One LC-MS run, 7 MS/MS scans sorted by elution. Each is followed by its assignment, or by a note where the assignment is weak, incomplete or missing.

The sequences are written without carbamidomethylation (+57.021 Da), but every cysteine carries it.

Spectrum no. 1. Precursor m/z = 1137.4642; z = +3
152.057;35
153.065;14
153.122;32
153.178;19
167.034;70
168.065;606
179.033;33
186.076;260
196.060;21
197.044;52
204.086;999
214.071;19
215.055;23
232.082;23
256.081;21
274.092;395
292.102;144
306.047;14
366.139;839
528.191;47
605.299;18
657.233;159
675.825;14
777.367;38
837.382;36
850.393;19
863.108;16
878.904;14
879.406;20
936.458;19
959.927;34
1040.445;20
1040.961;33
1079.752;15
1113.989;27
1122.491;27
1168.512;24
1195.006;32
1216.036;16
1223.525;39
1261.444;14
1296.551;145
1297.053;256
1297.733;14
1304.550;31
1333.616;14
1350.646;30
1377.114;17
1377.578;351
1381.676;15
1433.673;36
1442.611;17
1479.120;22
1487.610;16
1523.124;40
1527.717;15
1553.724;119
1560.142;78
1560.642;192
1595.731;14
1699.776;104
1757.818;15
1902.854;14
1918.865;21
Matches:
- GDKN[Glycan:HexNAc4Hex5Fuc1NeuAc1]VTMGQSSAR (prob. 90%)
Theoretical neutral mass: 3409.3707 Da
Cleavages seen: 3 of 12
Fragment matches: 168.065 = oxonium HexNAc-2H2O | 186.076 = oxonium HexNAc-H2O | 204.086 = oxonium HexNAc | 274.092 = oxonium NeuAc-H2O | 292.102 = oxonium NeuAc | 366.139 = oxonium HexHexNAc | 528.191 = oxonium Hex2HexNAc | 605.299 = y_6 | 657.233 = oxonium HexHexNAcNeuAc | 675.825 = Y0 2+ | 777.367 = Y1 2+ | 837.382 = y_8 | 850.393 = Y1+Fuc 2+ | 878.904 = Y2 2+ | 879.406 = Y2 2+ 13C | 936.458 = y_9 | 959.927 = Y3 2+ | 1040.961 = Y4 2+ | 1350.646 = Y0 | 1553.724 = Y1 | 1699.776 = Y1+Fuc | 1902.854 = Y2+Fuc | 1918.865 = Y3

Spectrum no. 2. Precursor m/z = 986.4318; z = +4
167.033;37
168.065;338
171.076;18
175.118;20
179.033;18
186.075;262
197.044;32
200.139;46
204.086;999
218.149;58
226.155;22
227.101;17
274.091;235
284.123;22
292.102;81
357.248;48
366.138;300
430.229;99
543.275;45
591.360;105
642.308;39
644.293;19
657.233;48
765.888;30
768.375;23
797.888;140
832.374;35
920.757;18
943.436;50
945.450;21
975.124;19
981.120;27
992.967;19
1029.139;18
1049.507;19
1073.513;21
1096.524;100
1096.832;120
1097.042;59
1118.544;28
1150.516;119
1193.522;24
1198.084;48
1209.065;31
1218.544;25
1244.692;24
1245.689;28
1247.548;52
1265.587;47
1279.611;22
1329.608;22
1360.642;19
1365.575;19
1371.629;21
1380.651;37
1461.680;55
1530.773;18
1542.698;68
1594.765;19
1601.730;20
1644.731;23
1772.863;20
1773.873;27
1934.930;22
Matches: unknown

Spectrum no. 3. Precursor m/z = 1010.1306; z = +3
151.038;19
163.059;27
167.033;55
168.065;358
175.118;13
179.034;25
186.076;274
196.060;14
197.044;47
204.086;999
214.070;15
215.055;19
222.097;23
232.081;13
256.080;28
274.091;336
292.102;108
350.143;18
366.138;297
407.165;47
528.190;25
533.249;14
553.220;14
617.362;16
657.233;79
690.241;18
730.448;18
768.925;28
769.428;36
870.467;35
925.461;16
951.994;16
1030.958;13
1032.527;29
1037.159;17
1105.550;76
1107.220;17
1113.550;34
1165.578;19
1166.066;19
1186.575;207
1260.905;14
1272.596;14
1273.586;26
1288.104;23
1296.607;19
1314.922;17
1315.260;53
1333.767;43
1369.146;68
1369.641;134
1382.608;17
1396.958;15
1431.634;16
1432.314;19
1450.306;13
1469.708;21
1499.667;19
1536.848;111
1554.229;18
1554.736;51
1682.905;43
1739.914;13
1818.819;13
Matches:
- KLDFIILN[Glycan:HexNAc3Hex4Fuc1NeuAc1]ETK (prob. 90%)
Theoretical neutral mass: 3027.3680 Da
Cleavages seen: 2 of 10
Fragment matches: 168.065 = oxonium HexNAc-2H2O | 186.076 = oxonium HexNAc-H2O | 204.086 = oxonium HexNAc | 274.091 = oxonium NeuAc-H2O | 292.102 = oxonium NeuAc | 366.138 = oxonium HexHexNAc | 528.190 = oxonium Hex2HexNAc | 617.362 = b_5 | 657.233 = oxonium HexHexNAcNeuAc | 730.448 = b_6 | 768.925 = Y1 2+ | 769.428 = Y1 2+ 13C | 870.467 = Y2 2+ | 1032.527 = Y4 2+ | 1113.550 = Y5 2+ | 1333.767 = Y0 | 1536.848 = Y1 | 1682.905 = Y1+Fuc | 1739.914 = Y2

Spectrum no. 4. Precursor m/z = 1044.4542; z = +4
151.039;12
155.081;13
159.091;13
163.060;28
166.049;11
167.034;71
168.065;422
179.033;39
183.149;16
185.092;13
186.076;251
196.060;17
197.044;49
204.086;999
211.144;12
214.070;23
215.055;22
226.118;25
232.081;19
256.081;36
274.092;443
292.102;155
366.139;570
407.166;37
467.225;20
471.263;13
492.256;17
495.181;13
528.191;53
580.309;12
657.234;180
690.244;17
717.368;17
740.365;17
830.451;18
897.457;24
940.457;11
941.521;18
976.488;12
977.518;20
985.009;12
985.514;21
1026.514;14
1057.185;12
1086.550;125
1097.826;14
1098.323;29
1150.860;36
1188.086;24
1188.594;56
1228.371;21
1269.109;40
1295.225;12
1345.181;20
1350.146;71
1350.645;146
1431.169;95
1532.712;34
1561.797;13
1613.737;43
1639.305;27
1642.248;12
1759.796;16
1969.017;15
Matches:
- TIHDLHLFIENIDFN[Glycan:HexNAc4Hex5NeuAc2]K picked at isotope +1 (prob. 90%)
Theoretical neutral mass: 4172.7830 Da
Cleavages seen: 6 of 15
Fragment matches: 168.065 = oxonium HexNAc-2H2O | 186.076 = oxonium HexNAc-H2O | 204.086 = oxonium HexNAc | 274.092 = oxonium NeuAc-H2O | 292.102 = oxonium NeuAc | 366.139 = oxonium HexHexNAc | 467.225 = b_4 | 528.191 = oxonium Hex2HexNAc | 580.309 = b_5 | 657.234 = oxonium HexHexNAcNeuAc | 717.368 = b_6 | 830.451 = b_7 | 977.518 = b_8 | 985.009 = Y0 2+ | 985.514 = Y0 2+ 13C | 1086.550 = Y1 2+ | 1188.086 = Y2 2+ | 1188.594 = Y2 2+ 13C | 1269.109 = Y3 2+ | 1350.146 = Y4 2+ | 1350.645 = Y4 2+ 13C | 1431.169 = Y5 2+ | 1561.797 = b_13 | 1969.017 = Y0

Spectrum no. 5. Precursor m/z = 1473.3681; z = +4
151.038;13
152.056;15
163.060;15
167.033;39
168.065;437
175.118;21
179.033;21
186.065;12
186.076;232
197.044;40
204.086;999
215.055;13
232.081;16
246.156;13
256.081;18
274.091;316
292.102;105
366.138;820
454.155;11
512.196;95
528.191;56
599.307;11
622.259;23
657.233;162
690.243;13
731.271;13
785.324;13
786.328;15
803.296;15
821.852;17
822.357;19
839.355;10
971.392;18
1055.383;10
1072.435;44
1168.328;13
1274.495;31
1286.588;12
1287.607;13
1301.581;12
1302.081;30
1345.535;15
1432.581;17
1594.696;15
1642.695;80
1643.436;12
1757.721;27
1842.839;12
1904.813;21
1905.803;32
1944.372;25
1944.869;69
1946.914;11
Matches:
- AFSNSSYVLNPTTGELVFDPLSASDTGEYSCEAR, glycosylated (about 2206 Da of glycan, composition uncertain) (prob. 90%)
Fragment matches: 168.065 = oxonium HexNAc-2H2O | 175.118 = y_1 | 186.076 = oxonium HexNAc-H2O | 204.086 = oxonium HexNAc | 246.156 = y_2 | 274.091 = oxonium NeuAc-H2O | 292.102 = oxonium NeuAc | 366.138 = oxonium HexHexNAc | 512.196 = oxonium HexHexNAcFuc | 528.191 = oxonium Hex2HexNAc | 599.307 = internal-PTTGEL | 622.259 = y_5 | 657.233 = oxonium HexHexNAcNeuAc | 785.324 = y_6 | 821.852 = y_15 2+ | 822.357 = y_15 2+ 13C | 839.355 = b_8-NH3 | 971.392 = y_8 | 1072.435 = y_9 | 1274.495 = y_11 | 1301.581 = y_24 2+ | 1302.081 = y_24 2+ 13C | 1345.535 = y_12 | 1642.695 = y_15 | 1757.721 = y_16 | 1842.839 = Y0 2+ | 1904.813 = y_17 | 1905.803 = y_17 13C | 1944.372 = Y1 2+ | 1944.869 = Y1 2+ 13C

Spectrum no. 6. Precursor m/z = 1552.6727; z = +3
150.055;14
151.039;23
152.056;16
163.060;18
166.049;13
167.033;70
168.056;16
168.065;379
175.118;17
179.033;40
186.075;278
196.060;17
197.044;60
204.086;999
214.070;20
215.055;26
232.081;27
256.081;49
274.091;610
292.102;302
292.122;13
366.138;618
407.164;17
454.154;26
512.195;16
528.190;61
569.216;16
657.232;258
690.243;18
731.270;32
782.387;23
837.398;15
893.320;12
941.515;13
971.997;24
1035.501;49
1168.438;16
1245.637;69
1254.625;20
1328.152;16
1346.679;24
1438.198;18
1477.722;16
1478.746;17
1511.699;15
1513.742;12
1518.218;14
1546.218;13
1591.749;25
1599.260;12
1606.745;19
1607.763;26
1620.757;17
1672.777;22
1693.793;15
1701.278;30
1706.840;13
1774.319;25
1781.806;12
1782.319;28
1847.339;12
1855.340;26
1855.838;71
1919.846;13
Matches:
- ITN[Glycan:HexNAc4Hex5Fuc1NeuAc2]ISAVEMTPLPTCLQFNR (prob. 90%)
Theoretical neutral mass: 4654.9910 Da
Cleavages seen: 7 of 19
Fragment matches: 168.065 = oxonium HexNAc-2H2O | 175.118 = y_1 | 186.075 = oxonium HexNAc-H2O | 204.086 = oxonium HexNAc | 274.091 = oxonium NeuAc-H2O | 292.102 = oxonium NeuAc | 366.138 = oxonium HexHexNAc | 512.195 = oxonium HexHexNAcFuc | 528.190 = oxonium Hex2HexNAc | 657.232 = oxonium HexHexNAcNeuAc | 837.398 = y_6 | 1035.501 = y_8 | 1245.637 = y_10 | 1254.625 = Y1 2+ | 1346.679 = y_11 | 1477.722 = y_12 | 1518.218 = Y4 2+ | 1606.745 = y_13

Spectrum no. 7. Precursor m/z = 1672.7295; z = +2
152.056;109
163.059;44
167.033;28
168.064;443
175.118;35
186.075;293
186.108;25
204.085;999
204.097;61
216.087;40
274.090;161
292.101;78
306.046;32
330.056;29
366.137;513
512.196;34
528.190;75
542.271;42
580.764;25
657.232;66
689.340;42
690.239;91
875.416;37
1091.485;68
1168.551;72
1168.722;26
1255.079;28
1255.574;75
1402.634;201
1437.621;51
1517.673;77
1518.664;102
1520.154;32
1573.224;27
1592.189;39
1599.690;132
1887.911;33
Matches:
- FLNDSIVDPVDSEWFGFYR plus an N-glycan near 1038 Da; its composition is open (prob. 90%)
Fragment matches: 168.064 = oxonium HexNAc-2H2O | 175.118 = y_1 | 186.075 = oxonium HexNAc-H2O | 204.085 = oxonium HexNAc | 366.137 = oxonium HexHexNAc | 512.196 = oxonium HexHexNAcFuc | 528.190 = oxonium Hex2HexNAc | 542.271 = y_4 | 689.340 = y_5 | 875.416 = y_6 | 1091.485 = y_8 | 1255.079 = Y1 2+ | 1255.574 = Y1 2+ 13C | 1402.634 = y_11 | 1517.673 = y_12 | 1518.664 = Y4 2+ | 1599.690 = y_13-NH3

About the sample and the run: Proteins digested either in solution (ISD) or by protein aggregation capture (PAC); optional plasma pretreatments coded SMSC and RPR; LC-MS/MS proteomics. The proteins were cleaved with trypsin. Fragmentation technique: HCD.